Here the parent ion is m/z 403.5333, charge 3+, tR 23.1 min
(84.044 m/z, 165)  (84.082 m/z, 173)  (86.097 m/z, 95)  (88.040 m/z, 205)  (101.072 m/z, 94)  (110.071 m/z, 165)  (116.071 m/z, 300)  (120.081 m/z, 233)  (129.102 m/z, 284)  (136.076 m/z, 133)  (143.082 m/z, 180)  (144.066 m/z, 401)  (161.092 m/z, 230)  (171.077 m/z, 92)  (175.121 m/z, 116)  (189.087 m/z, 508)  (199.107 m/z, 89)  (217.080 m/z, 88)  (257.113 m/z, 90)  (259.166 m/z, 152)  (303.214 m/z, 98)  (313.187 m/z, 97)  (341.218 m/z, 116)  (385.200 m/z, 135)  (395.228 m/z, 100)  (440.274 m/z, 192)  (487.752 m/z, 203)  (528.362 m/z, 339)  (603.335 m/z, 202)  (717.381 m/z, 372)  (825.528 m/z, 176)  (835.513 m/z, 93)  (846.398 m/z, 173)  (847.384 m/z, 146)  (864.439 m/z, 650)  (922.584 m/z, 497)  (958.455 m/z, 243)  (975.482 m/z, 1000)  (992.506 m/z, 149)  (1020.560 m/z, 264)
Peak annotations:
y(2)+ 303.21
y(3)+ 440.27
y(4)+ 603.34
y(5)+ 717.38
y(6)+ 864.44
y(7)+ 992.51
b(2)+ 217.08
y(1)-H2O+ 129.10
y(7)-NH3+ 975.48
a(1)+ 88.04
a(2)+ 189.09
imm(Q-NH3) 84.04
imm(K-NH3) 84.08
imm(Q) 101.07
imm(H) 110.07
imm(F) 120.08
imm(Y) 136.08
Sequence: DTQFNYHRK
Reliability: 0.99
Alternative assignments: n/a
Mass error: +3.8 ppm | Explained intensity: 52% | Backbone bonds with an ion: 6 of 8 | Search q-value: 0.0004 | Species: Homo sapiens | Precursor neutral mass: 1207.578 Da | Stretches of unproven order: D1-T2, R8-K9

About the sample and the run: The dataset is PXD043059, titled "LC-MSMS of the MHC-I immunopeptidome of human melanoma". The material is from Homo sapiens. Sample conditions: extract: MHC class I immunoprecipitated peptides. These are peptides measured without any protease digest. Spectra from orbitrap.